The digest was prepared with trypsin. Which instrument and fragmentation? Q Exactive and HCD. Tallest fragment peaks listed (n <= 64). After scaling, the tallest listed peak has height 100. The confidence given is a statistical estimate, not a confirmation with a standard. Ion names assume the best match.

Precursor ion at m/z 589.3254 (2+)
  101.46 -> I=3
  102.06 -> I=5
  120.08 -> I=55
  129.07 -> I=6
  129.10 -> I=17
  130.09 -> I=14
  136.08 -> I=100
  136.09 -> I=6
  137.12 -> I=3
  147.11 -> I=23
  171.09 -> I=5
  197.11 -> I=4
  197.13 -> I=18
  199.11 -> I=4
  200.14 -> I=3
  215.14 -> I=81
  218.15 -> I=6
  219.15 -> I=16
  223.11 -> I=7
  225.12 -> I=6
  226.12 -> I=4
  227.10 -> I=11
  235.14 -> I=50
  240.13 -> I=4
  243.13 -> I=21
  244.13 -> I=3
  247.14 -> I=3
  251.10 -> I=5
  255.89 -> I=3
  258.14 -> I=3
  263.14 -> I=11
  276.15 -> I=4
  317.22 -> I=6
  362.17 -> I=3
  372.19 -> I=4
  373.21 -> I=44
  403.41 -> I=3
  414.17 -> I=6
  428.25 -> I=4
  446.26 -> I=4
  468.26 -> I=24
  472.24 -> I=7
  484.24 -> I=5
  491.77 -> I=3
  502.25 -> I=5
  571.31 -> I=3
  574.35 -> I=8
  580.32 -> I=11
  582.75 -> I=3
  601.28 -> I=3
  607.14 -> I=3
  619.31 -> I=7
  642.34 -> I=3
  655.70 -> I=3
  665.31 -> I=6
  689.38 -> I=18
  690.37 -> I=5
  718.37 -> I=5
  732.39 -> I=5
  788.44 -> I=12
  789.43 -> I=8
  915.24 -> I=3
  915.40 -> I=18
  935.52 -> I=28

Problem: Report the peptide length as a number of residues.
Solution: It contains 10 residues.

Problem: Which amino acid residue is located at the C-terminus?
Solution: Lysine (K).

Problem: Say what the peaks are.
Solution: 102.06 = a(1) | 120.08 = F immonium | 129.10 = y(1)-H2O | 130.09 = y(1)-NH3 | 147.11 = y(1) | 200.14 = y(2)-H2O | 215.14 = a(2) | 218.15 = y(2) | 219.15 = internal FV-CO | 225.12 = b(2)-H2O | 240.13 = internal KE-H2O | 243.13 = b(2) | 244.13 = internal DK | 247.14 = internal FV | 258.14 = internal KE | 317.22 = y(3) | 362.17 = internal FVD | 372.19 = b(3)-H2O | 428.25 = y(4)-H2O | 446.26 = y(4) | 468.26 = y(8)++ | 472.24 = b(8)-NH3++ | 574.35 = y(5) | 580.32 = precursor-H2O++ | 689.38 = y(6) | 732.39 = b(6) | 788.44 = y(7) | 935.52 = y(8)

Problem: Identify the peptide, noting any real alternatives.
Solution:
1) EIFVDKEVAK	99%
Apparently also in the isolation window: VYSYYEPEK, 2+, precursor 589.27. Ions: 263.14 = b(2) | 276.15 = y(2) | 373.21 = y(3) | 502.25 = y(4) | 665.31 = y(5) | 915.40 = y(7)